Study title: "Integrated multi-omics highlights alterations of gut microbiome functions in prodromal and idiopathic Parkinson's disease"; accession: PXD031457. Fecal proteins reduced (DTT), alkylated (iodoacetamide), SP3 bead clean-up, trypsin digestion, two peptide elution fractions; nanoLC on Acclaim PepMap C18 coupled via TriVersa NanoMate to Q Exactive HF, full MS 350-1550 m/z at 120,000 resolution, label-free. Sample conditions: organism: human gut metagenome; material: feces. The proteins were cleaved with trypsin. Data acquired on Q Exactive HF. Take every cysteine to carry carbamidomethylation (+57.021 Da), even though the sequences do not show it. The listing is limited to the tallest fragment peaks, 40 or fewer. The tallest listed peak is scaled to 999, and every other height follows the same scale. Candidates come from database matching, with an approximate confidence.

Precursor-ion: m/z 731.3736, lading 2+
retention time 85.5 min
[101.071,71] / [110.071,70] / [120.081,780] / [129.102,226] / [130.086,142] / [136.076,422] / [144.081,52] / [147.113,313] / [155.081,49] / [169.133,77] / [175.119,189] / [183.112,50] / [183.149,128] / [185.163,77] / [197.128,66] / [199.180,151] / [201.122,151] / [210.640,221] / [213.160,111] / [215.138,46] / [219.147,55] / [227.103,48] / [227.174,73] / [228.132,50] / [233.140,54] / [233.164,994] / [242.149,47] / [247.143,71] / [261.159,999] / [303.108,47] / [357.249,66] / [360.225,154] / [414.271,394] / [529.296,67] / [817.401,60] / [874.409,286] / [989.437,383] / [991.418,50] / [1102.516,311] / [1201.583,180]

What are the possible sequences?
- LFVLDGCQDGPIK, probability 99%

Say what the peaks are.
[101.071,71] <immonium Q> / [110.071,70] <?> / [120.081,780] <immonium F> / [129.102,226] <y1-H2O> / [130.086,142] <y1-NH3> / [136.076,422] <?> / [144.081,52] <?> / [147.113,313] <y1> / [155.081,49] <GP internal> / [169.133,77] <?> / [175.119,189] <?> / [183.112,50] <?> / [183.149,128] <?> / [185.163,77] <VL-CO internal> / [197.128,66] <?> / [199.180,151] <?> / [201.122,151] <?> / [210.640,221] <?> / [213.160,111] <VL internal> / [215.138,46] <?> / [219.147,55] <FV-CO internal> / [227.103,48] <?> / [227.174,73] <?> / [228.132,50] <?> / [233.140,54] <?> / [233.164,994] <a2> / [242.149,47] <?> / [247.143,71] <FV internal> / [261.159,999] <b2> / [303.108,47] <?> / [357.249,66] <y3> / [360.225,154] <b3> / [414.271,394] <y4> / [529.296,67] <y5> / [817.401,60] <?> / [874.409,286] <y8> / [989.437,383] <y9> / [991.418,50] <?> / [1102.516,311] <y10> / [1201.583,180] <y11>

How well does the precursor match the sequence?
The error is -0.5 ppm, given a calculated m/z of 731.3740.

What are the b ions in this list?
b2 and b3.

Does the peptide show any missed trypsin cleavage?
The peptide contains none.

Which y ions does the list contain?
y1, y3, y4, y5, y8, y9, y10 and y11.